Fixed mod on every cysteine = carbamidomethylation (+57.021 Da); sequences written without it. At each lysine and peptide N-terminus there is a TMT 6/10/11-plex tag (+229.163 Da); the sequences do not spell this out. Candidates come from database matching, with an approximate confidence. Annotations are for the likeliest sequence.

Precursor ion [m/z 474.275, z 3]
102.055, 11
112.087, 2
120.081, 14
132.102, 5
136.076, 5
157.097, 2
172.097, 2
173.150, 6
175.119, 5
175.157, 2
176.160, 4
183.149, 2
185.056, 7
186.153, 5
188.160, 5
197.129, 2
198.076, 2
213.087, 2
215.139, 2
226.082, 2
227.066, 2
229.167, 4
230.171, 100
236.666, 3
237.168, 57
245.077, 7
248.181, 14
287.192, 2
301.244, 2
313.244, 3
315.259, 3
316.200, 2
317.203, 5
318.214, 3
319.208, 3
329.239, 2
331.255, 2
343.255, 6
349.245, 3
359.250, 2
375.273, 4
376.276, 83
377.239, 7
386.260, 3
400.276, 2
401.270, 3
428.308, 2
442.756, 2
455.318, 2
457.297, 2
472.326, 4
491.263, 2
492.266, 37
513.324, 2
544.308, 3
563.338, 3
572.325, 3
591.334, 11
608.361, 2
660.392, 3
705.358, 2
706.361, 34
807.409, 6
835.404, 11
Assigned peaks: 376.276 is y1 +K | 237.168 is y2^2 +P | 377.239 is b1 +F | 492.266 is b2 +D | 591.334 is b3 +V | 706.361 is b4 +D | 835.404 is b5 +E | 359.250 is y1-NH3 | 455.318 is y2-H2O | 349.245 is a1 | 563.338 is a3 | 807.409 is a5 | 227.066 is int DE-H2O | 245.077 is int DE | 102.055 is Imm-E | 120.081 is Imm-F | 230.171 is intact tag
Top hit: FDVDELPK
Reliability: 0.99
Chemical formula: C60[13C]8H107N11[15N]2O19; Theoretical neutral mass: 1419.8015 Da; Intensity explained: 71%; Bond coverage: 7 of 7; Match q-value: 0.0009; Source protein: Adenosine kinase (EMIHUDRAFT_434127, R1F2Z0); Organism: Emiliania huxleyi; Neutral mass: 1419.803 Da

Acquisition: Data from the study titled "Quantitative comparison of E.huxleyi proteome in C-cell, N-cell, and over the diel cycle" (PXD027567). The sample was taken from Emiliania huxleyi. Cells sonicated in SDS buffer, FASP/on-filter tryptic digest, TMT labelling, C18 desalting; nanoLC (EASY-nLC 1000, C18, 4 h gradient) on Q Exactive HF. The enzyme used for digestion was trypsin. MS instrument: Q Exactive HF | fragmentation: HCD.